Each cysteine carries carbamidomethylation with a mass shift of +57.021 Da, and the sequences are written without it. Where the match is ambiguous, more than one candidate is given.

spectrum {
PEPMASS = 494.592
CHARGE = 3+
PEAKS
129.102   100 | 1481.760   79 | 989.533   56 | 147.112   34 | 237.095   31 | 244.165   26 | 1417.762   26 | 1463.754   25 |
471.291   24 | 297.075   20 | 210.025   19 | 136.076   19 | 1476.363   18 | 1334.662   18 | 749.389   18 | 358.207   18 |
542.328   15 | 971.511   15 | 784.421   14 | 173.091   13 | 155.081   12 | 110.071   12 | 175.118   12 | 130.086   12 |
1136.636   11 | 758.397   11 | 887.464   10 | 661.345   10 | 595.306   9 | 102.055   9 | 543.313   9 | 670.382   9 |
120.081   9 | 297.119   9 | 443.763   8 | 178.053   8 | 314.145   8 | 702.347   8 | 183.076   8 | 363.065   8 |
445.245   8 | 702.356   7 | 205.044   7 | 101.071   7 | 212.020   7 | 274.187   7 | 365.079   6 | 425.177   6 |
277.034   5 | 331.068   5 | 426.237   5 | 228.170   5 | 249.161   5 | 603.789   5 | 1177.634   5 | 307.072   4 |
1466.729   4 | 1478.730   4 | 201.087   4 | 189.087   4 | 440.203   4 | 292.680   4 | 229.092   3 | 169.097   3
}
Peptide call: RAKLDSSETTM(+15.99)VK
How sure: 90%
Modified residues: oxidation on M11
Formula: C60H108N18O23S
Intensity explained: 29%
Backbone bonds with an ion: 3 of 12
Measured neutral mass: 1480.754 Da
Fragment matches:
129.102	y1-H2O+
1481.760	p+
147.112	y1+
130.086	y1-NH3+
887.464	b8+
595.306	y5+
102.055	E immonium
228.170	y2-H2O+
292.680	b5++

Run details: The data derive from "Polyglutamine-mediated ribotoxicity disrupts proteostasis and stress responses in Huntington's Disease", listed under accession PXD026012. The study covers Homo sapiens and Mus musculus. The study asks how polyglutamine-expanded huntingtin disrupts translation, leading to ribosome pausing, collisions and eIF5A depletion in Huntington's disease models. Proteomics was done on isolated polysomes, including RNase-digested polysomes, and on detergent-resistant aggregate fractions from HD mouse brain and cultured cells. The sample: method: HCD, Orbitrap MS/MS peak list (MaxQuant). Enzyme used for proteolysis: trypsin. The peak lists were processed by MaxQuant, which moves fragments of known charge to their 1+ m/z.